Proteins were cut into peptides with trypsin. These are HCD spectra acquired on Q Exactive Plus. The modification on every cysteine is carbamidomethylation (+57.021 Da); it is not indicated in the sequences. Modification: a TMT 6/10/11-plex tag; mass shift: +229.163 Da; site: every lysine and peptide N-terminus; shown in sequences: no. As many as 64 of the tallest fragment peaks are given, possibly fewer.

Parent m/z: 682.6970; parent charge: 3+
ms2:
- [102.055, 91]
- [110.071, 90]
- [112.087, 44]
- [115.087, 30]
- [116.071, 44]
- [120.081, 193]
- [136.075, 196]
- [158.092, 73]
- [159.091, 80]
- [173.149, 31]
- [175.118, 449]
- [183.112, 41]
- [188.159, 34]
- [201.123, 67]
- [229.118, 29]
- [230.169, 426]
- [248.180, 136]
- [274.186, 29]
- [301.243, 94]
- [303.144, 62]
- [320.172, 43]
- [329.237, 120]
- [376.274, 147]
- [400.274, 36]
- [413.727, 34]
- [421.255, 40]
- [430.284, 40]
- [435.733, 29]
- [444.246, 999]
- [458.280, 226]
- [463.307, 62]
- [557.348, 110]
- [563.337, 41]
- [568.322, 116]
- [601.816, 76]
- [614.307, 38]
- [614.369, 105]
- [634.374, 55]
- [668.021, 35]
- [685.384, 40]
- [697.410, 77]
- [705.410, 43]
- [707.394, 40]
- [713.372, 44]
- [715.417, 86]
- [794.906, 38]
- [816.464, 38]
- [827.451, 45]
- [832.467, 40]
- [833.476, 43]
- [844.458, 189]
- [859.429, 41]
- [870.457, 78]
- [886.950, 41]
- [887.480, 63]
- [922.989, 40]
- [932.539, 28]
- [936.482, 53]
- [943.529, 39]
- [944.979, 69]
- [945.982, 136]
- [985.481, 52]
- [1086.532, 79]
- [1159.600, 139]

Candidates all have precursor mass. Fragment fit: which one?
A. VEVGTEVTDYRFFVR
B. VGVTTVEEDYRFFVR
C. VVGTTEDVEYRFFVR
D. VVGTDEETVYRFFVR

A, peptide VEVGTEVTDYRFFVR.

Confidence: 0.99
Peak annotations: 102.06 = imm. E, 112.09 = imm. R-NH3, 120.08 = imm. F, 136.08 = imm. Y, 158.09 = y1-NH3, 175.12 = y1, 183.11 = internal-VT-H2O, 201.12 = internal-VT, 229.12 = internal-EV, 230.17 = cleaved tag, 274.19 = y2, 301.24 = a1, 320.17 = internal-YR, 329.24 = b1, 421.26 = y3, 430.28 = a2, 435.73 = y6-NH3++, 444.25 = y6++, 458.28 = b2, 557.35 = b3, 568.32 = y4, 601.82 = y9++, 614.31 = internal-YRFF, 614.37 = b4, 697.41 = b5-H2O, 707.39 = y5-NH3, 715.42 = b5, 794.91 = y13++, 816.46 = a6, 844.46 = b6, 859.43 = y14++, 870.46 = y6-NH3, 886.95 = b13++, 887.48 = y6, 936.48 = b14++, 943.53 = b7, 985.48 = y7-NH3, 1086.53 = y8-NH3, 1159.60 = b9